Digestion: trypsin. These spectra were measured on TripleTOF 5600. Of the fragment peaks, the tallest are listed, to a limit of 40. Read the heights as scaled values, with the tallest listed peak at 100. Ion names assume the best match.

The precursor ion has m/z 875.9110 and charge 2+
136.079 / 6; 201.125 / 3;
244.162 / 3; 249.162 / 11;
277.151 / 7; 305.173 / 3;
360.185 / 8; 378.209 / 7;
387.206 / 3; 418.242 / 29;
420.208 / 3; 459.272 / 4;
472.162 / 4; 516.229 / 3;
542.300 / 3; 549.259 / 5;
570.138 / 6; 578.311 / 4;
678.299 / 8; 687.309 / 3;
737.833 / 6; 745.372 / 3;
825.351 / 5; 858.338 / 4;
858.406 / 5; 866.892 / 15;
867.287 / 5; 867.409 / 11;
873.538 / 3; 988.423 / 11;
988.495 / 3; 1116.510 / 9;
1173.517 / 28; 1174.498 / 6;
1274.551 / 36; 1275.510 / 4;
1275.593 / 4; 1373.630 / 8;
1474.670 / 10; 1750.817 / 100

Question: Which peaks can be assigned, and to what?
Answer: 420.208 y4; 549.259 y5; 678.299 y6; 825.351 y7; 988.423 y8; 1173.517 y10; 1274.551 y11; 1373.630 y12; 687.309 y12 2+; 1474.670 y13; 737.833 y13 2+; 277.151 b2; 378.209 b3; 578.311 b5; 201.125 y2-NH3; 249.162 a2; 866.892 p-H2O 2+; 867.409 p-NH3 2+; 1750.817 p; 136.079 Imm-Y

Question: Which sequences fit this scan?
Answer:
  LYTVTGQYFEEDSAK (almost certain)

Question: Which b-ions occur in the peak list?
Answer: b2, b3 and b5.